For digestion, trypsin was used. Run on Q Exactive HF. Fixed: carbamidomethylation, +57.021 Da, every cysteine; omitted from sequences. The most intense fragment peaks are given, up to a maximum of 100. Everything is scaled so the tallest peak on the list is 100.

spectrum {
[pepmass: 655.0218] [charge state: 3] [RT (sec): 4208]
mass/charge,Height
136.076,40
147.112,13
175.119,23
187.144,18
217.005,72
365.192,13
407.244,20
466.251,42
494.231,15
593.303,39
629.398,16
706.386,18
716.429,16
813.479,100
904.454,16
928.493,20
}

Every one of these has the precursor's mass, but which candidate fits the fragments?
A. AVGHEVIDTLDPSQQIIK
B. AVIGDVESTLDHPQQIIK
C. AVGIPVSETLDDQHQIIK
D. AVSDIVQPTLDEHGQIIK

Pick A, AVGHEVIDTLDPSQQIIK. b and y ions with a match: 10 for A, 3 for B, 2 for C and 2 for D.

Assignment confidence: very high, 99%
Peak labels:
147.112	y1
187.144	y3^2
629.398	y5
716.429	y6
813.479	y7
407.244	y7^2
365.192	b4
494.231	b5
593.303	b6
706.386	b7
904.454	b9-H2O